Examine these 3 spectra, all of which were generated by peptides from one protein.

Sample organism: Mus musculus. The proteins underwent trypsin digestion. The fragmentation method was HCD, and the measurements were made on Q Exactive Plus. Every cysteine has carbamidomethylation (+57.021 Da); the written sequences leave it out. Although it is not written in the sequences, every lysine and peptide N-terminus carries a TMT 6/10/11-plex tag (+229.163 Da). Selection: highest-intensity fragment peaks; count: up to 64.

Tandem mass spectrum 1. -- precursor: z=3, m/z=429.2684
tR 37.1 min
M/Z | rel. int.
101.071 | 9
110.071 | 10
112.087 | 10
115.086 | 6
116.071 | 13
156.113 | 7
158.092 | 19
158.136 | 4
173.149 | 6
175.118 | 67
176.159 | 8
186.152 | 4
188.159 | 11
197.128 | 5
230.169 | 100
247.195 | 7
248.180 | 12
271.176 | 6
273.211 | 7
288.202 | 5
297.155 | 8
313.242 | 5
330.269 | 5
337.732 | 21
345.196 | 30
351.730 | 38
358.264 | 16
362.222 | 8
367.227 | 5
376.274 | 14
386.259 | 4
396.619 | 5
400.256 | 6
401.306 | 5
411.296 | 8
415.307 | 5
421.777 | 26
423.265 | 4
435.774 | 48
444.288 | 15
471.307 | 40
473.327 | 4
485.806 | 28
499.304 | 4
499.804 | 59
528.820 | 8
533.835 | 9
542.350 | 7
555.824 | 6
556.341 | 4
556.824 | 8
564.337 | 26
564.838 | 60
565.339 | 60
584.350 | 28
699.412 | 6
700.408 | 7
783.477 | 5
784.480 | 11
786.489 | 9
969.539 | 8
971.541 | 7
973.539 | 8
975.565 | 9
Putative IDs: {"DKPAQIR": "99%"}
Explained peaks: 101.071 [imm(Q)], 112.087 [imm(R-NH3)], 158.092 [y1-NH3], 175.118 [y1], 230.169 [whole tag], 271.176 [y2-NH3], 288.202 [y2], 297.155 [int. PAQ], 345.196 [b1], 351.730 [b2++], 400.256 [b3++], 423.265 [p-H2O+++], 435.774 [b4++], 471.307 [y6++], 499.804 [b5++], 556.341 [b6++], 584.350 [y5]

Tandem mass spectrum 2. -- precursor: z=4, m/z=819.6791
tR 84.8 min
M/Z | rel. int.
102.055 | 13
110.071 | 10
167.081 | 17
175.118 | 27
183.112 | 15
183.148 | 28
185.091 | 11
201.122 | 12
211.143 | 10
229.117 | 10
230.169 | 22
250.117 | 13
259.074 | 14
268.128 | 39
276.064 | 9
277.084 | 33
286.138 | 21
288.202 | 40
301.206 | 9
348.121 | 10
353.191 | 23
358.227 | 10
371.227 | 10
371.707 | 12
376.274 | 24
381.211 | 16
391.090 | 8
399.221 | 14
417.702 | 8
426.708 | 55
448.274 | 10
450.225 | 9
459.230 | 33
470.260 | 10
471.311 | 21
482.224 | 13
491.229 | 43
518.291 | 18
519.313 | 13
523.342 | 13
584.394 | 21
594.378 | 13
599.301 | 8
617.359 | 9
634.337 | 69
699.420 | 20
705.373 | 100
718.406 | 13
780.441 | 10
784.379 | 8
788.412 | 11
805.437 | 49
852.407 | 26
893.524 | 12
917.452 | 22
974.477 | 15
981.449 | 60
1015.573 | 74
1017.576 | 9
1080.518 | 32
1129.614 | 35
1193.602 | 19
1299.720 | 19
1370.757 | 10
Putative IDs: {"AFADAM[Oxidation]EVIPSTLAENAGLNPISTVTELR": "99%"}
Explained peaks: 102.055 [imm(E)], 167.081 [int. PS-H2O], 175.118 [y1], 183.112 [int. IS-H2O], 183.148 [int. IP-CO], 185.091 [int. PS], 201.122 [int. IS], 211.143 [int. IP], 229.117 [int. EV], 230.169 [whole tag], 259.074 [int. M[Oxidation]E-H2O], 268.128 [int. PST-H2O], 277.084 [int. M[Oxidation]E], 286.138 [int. PST], 288.202 [y2], 301.206 [b1], 348.121 [int. AM[Oxidation]E], 399.221 [int. IPST], 448.274 [b2], 470.260 [int. PSTLA], 518.291 [y4], 519.313 [b3], 599.301 [int. PSTLAE], 617.359 [y5], 634.337 [b4], 705.373 [b5], 718.406 [y6], 788.412 [y7-NH3], 805.437 [y7], 852.407 [b6], 917.452 [b7-CH4SO], 981.449 [b7], 1015.573 [y9], 1080.518 [b8], 1129.614 [y10], 1193.602 [b9], 1299.720 [y12], 1370.757 [y13]

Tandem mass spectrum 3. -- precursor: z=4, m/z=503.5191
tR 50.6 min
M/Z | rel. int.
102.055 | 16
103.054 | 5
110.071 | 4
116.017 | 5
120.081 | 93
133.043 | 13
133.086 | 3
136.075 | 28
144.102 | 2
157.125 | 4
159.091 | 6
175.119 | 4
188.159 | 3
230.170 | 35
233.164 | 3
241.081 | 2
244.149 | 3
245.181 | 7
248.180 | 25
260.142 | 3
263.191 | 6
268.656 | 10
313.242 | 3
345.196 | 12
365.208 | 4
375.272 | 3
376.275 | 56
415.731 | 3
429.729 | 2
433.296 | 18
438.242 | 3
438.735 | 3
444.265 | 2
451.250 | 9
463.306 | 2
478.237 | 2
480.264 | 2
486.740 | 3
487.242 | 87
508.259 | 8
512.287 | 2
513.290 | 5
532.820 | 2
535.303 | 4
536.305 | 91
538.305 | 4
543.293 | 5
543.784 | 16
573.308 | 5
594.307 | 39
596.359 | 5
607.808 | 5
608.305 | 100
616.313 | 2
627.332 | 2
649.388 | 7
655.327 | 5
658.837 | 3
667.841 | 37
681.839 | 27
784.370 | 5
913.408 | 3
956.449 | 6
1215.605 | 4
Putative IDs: {"DVEREDIEFICK": "99%"}
Explained peaks: 102.055 [imm(E)], 120.081 [imm(F)], 133.043 [imm(C(cam))], 230.170 [whole tag], 260.142 [y2-NH3++], 268.656 [y2++], 345.196 [b1], 365.208 [b4++], 376.275 [y1], 429.729 [b5++], 444.265 [b2], 478.237 [b6-H2O++], 487.242 [b6++], 536.305 [y2], 543.784 [b7++], 573.308 [b3], 608.305 [b8++], 649.388 [y3], 681.839 [b9++], 956.449 [b6-NH3], 1215.605 [b8]

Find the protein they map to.
T-complex protein 1 subunit delta (Cct4, P80315).

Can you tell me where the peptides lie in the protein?
DKPAQIR (28-34), DVEREDIEFICK (327-338), AFADAMEVIPSTLAENAGLNPISTVTELR (453-481).

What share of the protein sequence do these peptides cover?
Out of 539 residues, 48; that is 9%.